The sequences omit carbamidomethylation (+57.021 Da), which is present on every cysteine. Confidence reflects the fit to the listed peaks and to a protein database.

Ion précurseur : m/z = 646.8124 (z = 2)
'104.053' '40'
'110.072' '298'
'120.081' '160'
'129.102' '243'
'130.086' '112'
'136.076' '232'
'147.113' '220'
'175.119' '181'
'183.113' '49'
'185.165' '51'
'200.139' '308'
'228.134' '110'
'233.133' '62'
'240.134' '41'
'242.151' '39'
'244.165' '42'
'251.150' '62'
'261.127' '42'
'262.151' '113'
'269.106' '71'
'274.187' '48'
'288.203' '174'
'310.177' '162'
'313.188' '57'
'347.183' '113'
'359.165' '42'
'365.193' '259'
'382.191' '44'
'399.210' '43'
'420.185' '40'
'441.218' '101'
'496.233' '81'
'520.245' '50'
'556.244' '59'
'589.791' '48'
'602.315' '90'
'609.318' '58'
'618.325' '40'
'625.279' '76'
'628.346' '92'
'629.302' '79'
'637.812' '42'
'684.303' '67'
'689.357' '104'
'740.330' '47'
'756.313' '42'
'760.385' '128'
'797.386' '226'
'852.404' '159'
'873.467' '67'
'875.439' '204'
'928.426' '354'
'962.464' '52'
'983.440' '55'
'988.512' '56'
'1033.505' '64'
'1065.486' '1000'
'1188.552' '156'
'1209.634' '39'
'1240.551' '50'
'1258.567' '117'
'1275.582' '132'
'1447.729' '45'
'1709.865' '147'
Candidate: NLHMLQDMYK
Confidence in the match: 0.99
Modifications: none | Mass error: +3.8 ppm | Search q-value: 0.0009 | Neutral mass: 1291.610 Da | Residues whose order the peaks leave open: none
Labelled peaks: Imm-M (104.053); Imm-H (110.072); y1-H2O (129.102); y1-NH3 (130.086); Imm-Y (136.076); y1 (147.113); a2 (200.139); b2 (228.134); int(LQ) (242.151); int(LH) (251.150); int(HM) (269.106); y2 (310.177); b3-H2O (347.183); b3 (365.193); int(LHM) (382.191); y3 (441.218); b4 (496.233); y4 (556.244); y9²⁺ (589.791); b5 (609.318); y5 (684.303); y6 (797.386); b7 (852.404); y7 (928.426); b8 (983.440); y8 (1065.486)

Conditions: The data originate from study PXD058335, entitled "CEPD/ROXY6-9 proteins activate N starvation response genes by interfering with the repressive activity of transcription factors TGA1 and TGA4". The material is from Arabidopsis thaliana. Proteins were cut into peptides with trypsin. Source instrument: Q Exactive HF. The peak lists were processed by MaxQuant, which moves fragments of known charge to their 1+ m/z.